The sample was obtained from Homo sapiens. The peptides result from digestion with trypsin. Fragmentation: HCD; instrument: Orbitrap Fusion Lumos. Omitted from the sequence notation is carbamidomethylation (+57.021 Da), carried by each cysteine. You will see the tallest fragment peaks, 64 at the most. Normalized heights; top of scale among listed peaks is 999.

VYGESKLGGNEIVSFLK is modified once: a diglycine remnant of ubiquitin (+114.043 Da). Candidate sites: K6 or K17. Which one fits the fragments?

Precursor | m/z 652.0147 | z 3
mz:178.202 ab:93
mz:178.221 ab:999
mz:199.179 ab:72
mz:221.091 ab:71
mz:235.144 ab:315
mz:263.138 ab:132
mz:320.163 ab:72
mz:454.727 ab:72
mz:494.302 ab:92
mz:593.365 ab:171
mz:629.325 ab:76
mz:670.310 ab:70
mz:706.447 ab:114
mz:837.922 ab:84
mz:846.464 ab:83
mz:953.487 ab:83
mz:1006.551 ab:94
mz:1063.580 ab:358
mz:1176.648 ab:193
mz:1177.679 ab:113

Ion evidence (y5 at 593.365, y6 at 706.447 and y11 at 1176.648) fits K6, not K17. The site is K6: VYGESK(gg)LGGNEIVSFLK.

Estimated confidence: almost certain
Fragment matches: 494.302: y4, 593.365: y5, 706.447: y6, 1006.551: y9, 1063.580: y10, 1176.648: y11, 846.464: y15(2+), 263.138: b2, 320.163: b3, 837.922: y15-17(2+), 235.144: a2, 221.091: YG internal